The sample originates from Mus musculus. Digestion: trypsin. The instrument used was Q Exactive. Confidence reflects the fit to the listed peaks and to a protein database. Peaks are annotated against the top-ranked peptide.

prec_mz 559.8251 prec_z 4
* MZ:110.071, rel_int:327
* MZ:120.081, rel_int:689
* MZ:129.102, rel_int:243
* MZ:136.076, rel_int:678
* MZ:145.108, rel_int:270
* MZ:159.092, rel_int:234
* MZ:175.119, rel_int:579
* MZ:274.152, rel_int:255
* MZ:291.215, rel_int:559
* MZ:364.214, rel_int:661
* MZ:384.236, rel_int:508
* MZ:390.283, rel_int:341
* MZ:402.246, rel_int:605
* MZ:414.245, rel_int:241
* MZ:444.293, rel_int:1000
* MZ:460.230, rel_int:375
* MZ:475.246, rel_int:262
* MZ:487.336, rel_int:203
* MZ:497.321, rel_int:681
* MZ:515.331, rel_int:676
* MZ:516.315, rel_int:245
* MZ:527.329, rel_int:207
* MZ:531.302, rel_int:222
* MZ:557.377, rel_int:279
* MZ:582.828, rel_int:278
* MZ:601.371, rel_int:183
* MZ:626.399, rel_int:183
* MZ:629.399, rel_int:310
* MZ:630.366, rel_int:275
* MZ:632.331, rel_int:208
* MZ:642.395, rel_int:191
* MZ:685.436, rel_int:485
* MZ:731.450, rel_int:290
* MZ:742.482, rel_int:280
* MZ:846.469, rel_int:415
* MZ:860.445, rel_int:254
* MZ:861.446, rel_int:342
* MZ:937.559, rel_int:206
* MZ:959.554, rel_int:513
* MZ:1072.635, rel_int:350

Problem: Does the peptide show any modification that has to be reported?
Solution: Yes, this peptide carries an iTRAQ 4-plex tag on the N-terminus.

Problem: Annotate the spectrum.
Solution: [(175.119, "y1"), (444.293, "y4"), (557.377, "y5"), (846.469, "y8"), (959.554, "y9"), (1072.635, "y10"), (402.246, "b3"), (515.331, "b4"), (685.436, "b6"), (582.828, "b11²⁺"), (626.399, "y6-H2O"), (384.236, "b3-H2O"), (497.321, "b4-H2O"), (630.366, "b12-H2O²⁺"), (487.336, "a4"), (110.071, "imm(H)"), (145.108, "tag ion")]

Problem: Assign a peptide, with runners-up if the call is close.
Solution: [iTRAQ4plex]-VASLIGVEGGHLIDSSLGVLR (0.99)

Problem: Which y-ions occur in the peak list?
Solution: y1, y4, y5, y8, y9 and y10.

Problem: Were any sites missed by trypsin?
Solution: Zero missed sites.

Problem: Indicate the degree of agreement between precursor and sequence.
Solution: Referenced to the computed m/z of 559.8250, the error is +0.2 ppm.